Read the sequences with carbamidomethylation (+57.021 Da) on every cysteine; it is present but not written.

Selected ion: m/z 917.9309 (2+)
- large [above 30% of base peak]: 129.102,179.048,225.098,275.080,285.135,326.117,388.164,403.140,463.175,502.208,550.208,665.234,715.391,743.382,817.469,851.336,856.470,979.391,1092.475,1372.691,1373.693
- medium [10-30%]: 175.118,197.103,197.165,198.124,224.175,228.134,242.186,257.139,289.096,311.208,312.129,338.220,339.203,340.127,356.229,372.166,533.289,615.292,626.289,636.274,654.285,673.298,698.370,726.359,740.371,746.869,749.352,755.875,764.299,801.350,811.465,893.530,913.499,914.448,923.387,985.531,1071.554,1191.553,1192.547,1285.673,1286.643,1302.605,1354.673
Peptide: KLNCQVIGASVDSHFC
Confidence in the match: 99%
Also possible: none close
Monoisotopic mass: 1833.8502 Da
Share of listed intensity explained: 73%
Backbone bonds with an ion: 13 of 15
Protein match: Peroxiredoxin-1 (PRDX1, Q06830)
Neutral mass: 1833.847 Da
Order not fixed by the main ion series: K1-L2, C4-Q5
Annotation: y1+ = 179.048, y2+ = 326.117, y3+ = 463.175, y4+ = 550.208, y5+ = 665.234, y6+ = 764.299, y7+ = 851.336, y9+ = 979.391, y10+ = 1092.475, y11+ = 1191.553, b2+ = 242.186, b3+ = 356.229, b6+ = 743.382, b7+ = 856.470, b8+ = 913.499, b10+ = 1071.554, b13+ = 1372.691, b2-H2O+ = 224.175, b3-H2O+ = 338.220, b3-NH3+ = 339.203, b6-NH3+ = 726.359, b13-H2O+ = 1354.673, b14-NH3++ = 746.869, a6+ = 715.391, internal-SH-CO = 197.103, internal-SH = 225.098, internal-LN = 228.134, internal-HF-CO = 257.139, internal-NC = 275.080, internal-HF = 285.135, internal-CQ = 289.096, internal-DSH = 340.127, internal-SHF = 372.166, internal-LNC = 388.164, internal-NCQ = 403.140, internal-NCQV = 502.208, y11+ M+1 = 1192.547, b13+ M+1 = 1373.693

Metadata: The material is from Homo sapiens. Sample conditions: material: lung tissue; clinical group: lung squamous cell carcinoma tumor; method: label-free LC-MS/MS, Q Exactive, basic reversed-phase fractionation; fraction: bRPLC fraction 07. Fragmentation technique: HCD.